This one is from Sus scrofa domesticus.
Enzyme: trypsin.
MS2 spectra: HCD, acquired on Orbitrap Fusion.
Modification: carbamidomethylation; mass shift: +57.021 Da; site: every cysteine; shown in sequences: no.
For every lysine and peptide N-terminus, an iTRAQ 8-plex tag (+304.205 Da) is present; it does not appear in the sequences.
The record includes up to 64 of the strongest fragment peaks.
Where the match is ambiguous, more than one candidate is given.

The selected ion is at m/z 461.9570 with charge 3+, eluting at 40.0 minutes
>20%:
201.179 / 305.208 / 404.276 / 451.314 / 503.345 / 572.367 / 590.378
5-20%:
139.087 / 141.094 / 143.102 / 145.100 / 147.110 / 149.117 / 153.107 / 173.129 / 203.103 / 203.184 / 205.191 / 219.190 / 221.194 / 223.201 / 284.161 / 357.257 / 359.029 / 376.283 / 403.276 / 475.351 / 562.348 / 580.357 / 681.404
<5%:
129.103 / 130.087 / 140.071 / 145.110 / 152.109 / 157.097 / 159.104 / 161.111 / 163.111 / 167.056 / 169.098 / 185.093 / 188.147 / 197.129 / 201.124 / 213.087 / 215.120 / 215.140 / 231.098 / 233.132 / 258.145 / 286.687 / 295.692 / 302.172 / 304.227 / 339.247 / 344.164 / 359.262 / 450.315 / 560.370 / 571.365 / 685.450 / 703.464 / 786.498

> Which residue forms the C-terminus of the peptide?
Lysine, K.

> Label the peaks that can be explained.
451.314 [y1 +K] | 580.357 [y2 +E] | 681.404 [y3 +T] | 404.276 [b1 +V] | 503.345 [b2 +V] | 590.378 [b3 +S] | 703.464 [b4 +L] | 562.348 [y2-18] | 572.367 [b3-18] | 685.450 [b4-18] | 786.498 [b5-18] | 376.283 [a1] | 475.351 [a2] | 203.103 [int TE-28] | 213.087 [int TE-18] | 231.098 [int TE] | 305.208 [tag ion]

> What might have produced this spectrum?
VVSLTEK [very strong]

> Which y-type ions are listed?
y1, y2 and y3.

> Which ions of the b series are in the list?
b1, b2, b3 and b4.

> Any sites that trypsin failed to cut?
Missed cleavages: none.